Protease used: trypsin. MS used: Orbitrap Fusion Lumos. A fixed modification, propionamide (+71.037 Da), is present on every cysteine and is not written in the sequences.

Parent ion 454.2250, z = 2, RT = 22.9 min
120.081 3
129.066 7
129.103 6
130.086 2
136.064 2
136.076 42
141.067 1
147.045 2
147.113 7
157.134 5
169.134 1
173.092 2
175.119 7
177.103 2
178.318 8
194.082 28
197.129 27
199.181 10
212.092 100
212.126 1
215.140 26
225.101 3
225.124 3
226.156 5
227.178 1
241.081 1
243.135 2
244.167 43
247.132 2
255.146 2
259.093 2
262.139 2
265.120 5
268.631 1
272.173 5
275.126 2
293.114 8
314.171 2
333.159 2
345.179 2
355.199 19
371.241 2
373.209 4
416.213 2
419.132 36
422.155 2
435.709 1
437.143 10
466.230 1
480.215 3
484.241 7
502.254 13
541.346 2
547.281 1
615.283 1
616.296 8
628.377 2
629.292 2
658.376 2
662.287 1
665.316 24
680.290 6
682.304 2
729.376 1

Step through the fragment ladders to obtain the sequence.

From precursor m/z 454.2250 and charge 2+, the neutral mass comes to 906.435 Da.

Start at 19.018 (water plus a proton) and follow the y series from the C-terminus:
y1 147.113: +128.095 = K
y2 244.167: +97.054 = P
y3 373.209: +129.042 = E
y4 502.254: +129.045 = E
y5 665.316: +163.062 = Y
Subtract the last y ion from the whole peptide (MH+): 242.13 = a gap (could be E + L/I, or K + N, in either order)

Reading, N- to C-terminus: {242.13}YEEPK (unresolved stretches are given as masses).

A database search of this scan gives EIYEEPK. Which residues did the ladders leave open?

- EI: calculated 242.127, observed 242.13
Whole peptide: calculated 906.433 Da, measured 906.435.

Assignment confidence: confident, 98%
Marked peaks: 147.11 = y1, 244.17 = y2, 373.21 = y3, 502.25 = y4, 665.32 = y5, 333.16 = y5++, 243.14 = b2, 129.10 = y1-H2O, 130.09 = y1-NH3, 226.16 = y2-H2O, 355.20 = y3-H2O, 484.24 = y4-H2O, 225.12 = b2-H2O, 215.14 = a2, 422.16 = internal-YEE, 136.08 = Imm-Y